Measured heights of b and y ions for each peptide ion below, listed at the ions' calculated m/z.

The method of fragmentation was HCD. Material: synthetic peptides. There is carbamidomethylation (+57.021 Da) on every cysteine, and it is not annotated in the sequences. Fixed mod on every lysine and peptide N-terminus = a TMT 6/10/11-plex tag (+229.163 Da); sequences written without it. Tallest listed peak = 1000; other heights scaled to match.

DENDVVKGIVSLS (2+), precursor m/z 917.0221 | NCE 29
```
219.134 / 10 y2
345.197 / 160 b1
474.240 / 100 b2
588.283 / 50 b3
629.856 / 340 b7 2+
658.367 / 340 b8 2+
703.310 / 380 b4
714.909 / 880 b9 2+
764.443 / 1000 b10 2+
802.378 / 120 b5
807.959 / 770 b11 2+
864.501 / 520 b12 2+
901.446 / 150 b6
932.598 / 120 y7
1031.666 / 60 y8
1130.735 / 110 y9
1245.762 / 20 y10
1258.704 / 20 b7
1315.726 / 20 b8
1359.804 / 20 y11
1428.810 / 10 b9
1488.847 / 30 y12
```

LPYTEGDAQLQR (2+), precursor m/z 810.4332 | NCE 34
```
175.119 / 150 y1
303.178 / 30 y2
343.254 / 1000 b1
416.262 / 30 y3
440.307 / 20 b2
544.320 / 30 y4
603.370 / 50 b3
615.357 / 600 y5
639.310 / 50 y11 2+
704.418 / 60 b4
730.384 / 10 y6
787.406 / 170 y7
833.461 / 40 b5
890.482 / 20 b6
916.448 / 50 y8
1005.509 / 160 b7
1017.496 / 90 y9
1076.546 / 30 b8
1180.559 / 40 y10
1204.605 / 40 b9
1277.612 / 530 y11
```

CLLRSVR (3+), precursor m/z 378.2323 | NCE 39
```
175.119 / 620 y1
181.113 / 10 y3 2+
259.164 / 20 y4 2+
274.187 / 90 y2
315.706 / 40 y5 2+
361.219 / 410 y3
372.248 / 120 y6 2+
386.739 / 250 b4 2+
390.201 / 1000 b1
503.285 / 390 b2
616.369 / 60 b3
```

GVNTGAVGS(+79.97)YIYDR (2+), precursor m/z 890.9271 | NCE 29
```
175.119 / 1000 y1
287.192 / 220 b1
290.146 / 90 y2
386.260 / 210 b2
453.209 / 140 y3
500.303 / 210 b3
566.293 / 90 y4
601.351 / 150 b4
658.372 / 140 b5
828.478 / 390 b7
885.499 / 180 b8
```

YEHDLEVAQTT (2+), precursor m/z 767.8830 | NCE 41
```
120.066 / 191 y1
221.113 / 95 y2
393.234 / 286 b1
444.227 / 762 b5 2+
508.748 / 1000 b6 2+
522.276 / 1000 b2
558.282 / 95 b7 2+
659.335 / 238 b3
774.362 / 1000 b4
887.446 / 191 b5
1016.489 / 333 b6
1115.557 / 48 b7
```

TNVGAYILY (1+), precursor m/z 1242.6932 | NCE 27
```
331.218 / 40 b1
445.261 / 80 b2
544.329 / 230 b3
601.351 / 120 b4
672.388 / 350 b5
835.451 / 700 b6
912.483 / 10 y8
948.535 / 1000 b7
1061.619 / 910 b8
```

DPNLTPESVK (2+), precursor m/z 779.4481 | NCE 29
```
345.197 / 943 b1
376.276 / 264 y1
394.739 / 9 y5 2+
442.250 / 9 b2
475.344 / 47 y2
556.293 / 66 b3
562.376 / 170 y3
607.353 / 132 y9 2+
669.377 / 217 b4
691.419 / 28 y4
770.425 / 1000 b5
788.472 / 849 y5
889.519 / 255 y6
996.520 / 104 b7
1002.603 / 47 y7
1083.552 / 47 b8
1116.646 / 19 y8
1182.620 / 113 b9
1213.699 / 632 y9
```